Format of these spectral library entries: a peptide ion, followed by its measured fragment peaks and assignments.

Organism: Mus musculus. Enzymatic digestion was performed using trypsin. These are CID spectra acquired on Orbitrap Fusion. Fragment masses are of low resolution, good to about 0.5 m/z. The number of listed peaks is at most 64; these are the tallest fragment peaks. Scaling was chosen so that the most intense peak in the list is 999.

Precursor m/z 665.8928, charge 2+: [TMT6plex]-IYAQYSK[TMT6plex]
229.23 10
230.25 92
315.33 35 a1+
343.40 107 b1+
376.47 19 y1+
463.48 47 y2+
506.54 69 b2+
549.51 19
575.84 26
576.58 12
577.54 67 b3+
594.73 13
617.50 13
626.59 85 y3+
628.35 12
629.51 78
630.86 999
631.73 18
634.10 28
635.41 15
636.16 12
637.54 304
638.39 60
643.48 24
644.53 39
647.96 25
650.52 17
654.28 14
656.91 109 p-H2O++
657.57 87
705.60 56 b4+
754.60 72 y4+
769.53 19
825.66 101 y5+
826.56 20 y5+ M+1
840.65 11
868.62 49 b5+
882.34 10
955.71 30 b6+
973.59 18
974.70 11
988.61 241 y6+
989.67 12 y6+ M+1
1101.77 52
1155.89 18
1158.79 18
1172.85 91
1173.76 53
1174.87 32
1175.80 35
1176.91 145
Probability: 99%

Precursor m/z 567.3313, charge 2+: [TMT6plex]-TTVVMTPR
173.29 10
175.23 24 y1+
212.20 10
230.27 52
255.20 104 y2-NH3+
272.37 39 y2+
287.34 16
303.43 23 a1+
331.34 49 b1+
373.45 21 y3+
388.35 15
404.46 10
414.41 14
432.45 45 b2+
457.36 12
471.38 15
487.55 24
503.46 20
504.44 30 y4+
510.43 11
513.68 17
514.45 19
523.50 77
527.35 23
528.39 36
531.45 72 b3+
535.56 33
536.45 59
542.57 10
543.66 12
544.52 17
545.42 999
546.24 50
549.62 67
550.81 96
558.46 565 p-H2O++
559.26 19
602.71 10
603.52 80 y5+
630.52 130 b4+
702.53 69 y6+
704.79 11
759.62 12
760.82 11
761.62 144 b5+
779.89 14
803.55 164 y7+
818.71 48
834.69 17
844.63 40 b6-H2O+
860.67 11
862.69 238 b6+
863.73 11 b6+ M+1
904.65 78
940.64 20
943.75 14
957.73 14
958.75 14
959.65 21 b7+
975.70 90
976.69 179
977.67 58
978.72 95
979.65 96
Probability: 99%